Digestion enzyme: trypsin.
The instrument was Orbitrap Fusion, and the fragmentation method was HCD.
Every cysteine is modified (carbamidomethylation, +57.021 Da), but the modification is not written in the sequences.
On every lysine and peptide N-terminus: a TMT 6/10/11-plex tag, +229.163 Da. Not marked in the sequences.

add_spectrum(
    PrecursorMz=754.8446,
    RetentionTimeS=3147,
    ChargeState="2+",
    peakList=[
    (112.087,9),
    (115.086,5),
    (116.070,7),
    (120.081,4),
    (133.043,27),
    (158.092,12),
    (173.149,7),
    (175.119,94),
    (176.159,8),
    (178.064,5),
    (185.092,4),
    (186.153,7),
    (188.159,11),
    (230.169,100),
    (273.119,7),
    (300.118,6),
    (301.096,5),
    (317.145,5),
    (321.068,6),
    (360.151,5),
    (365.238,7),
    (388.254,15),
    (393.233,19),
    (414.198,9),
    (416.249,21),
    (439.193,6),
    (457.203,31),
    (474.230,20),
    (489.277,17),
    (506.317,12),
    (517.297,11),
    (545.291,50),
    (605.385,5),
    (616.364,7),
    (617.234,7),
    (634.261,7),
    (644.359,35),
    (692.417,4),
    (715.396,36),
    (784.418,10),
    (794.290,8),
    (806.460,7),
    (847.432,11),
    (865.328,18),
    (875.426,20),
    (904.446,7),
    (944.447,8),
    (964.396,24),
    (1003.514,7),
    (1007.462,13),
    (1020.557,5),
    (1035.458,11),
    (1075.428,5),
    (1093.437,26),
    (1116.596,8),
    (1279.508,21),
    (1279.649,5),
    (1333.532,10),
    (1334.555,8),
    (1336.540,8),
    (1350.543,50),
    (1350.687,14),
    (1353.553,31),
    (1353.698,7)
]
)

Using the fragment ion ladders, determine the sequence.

The precursor at m/z 754.8446 with charge 2+ has a neutral mass of 1507.675 Da.

Reading from the C-terminal end, the y series starts at water plus a proton (19.018):
y1 175.119: +156.101 = R
y 474.230: +299.111 = a gap, left open
y 634.261: +160.031 = C(+57.02)
y 794.290: +160.029 = C(+57.02)
y 865.328: +71.038 = A
y 964.396: +99.068 = V
y 1093.437: +129.041 = E
Delta (MH+ - last y): 415.24 = W with the terminal +229.16

b series from the N-terminal end, starting value H+ (1.007):
b1 416.249: +415.242 = W with the terminal +229.16
b2 545.291: +129.042 = E
b3 644.359: +99.068 = V
b4 715.396: +71.037 = A
b5 875.426: +160.030 = C(+57.02)
b6 1035.458: +160.032 = C(+57.02)

These singly charged ions give only part of the sequence: WEVACC<gap 299.111>R.

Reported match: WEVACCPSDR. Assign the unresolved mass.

PSD weighs 299.112, for the gap of 299.111.
Its calculated mass is 1507.675 Da, and the precursor gives 1507.675.

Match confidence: very high, 99%
Marked peaks: 112.09: imm. R-17, 133.04: imm. C(cam), 158.09: y1-17, 175.12: y1, 185.09: internal-PS, 230.17: intact tag, 273.12: y2-17, 300.12: internal-PSD, 321.07: internal-CC, 360.15: y3-17, 388.25: a1, 416.25: b1, 457.20: y4-17, 474.23: y4, 517.30: a2, 545.29: b2, 616.36: a3, 617.23: y5-17, 634.26: y5, 644.36: b3, 715.40: b4, 794.29: y6, 847.43: a5, 865.33: y7, 875.43: b5, 964.40: y8, 1007.46: a6, 1035.46: b6, 1075.43: y9-18, 1093.44: y9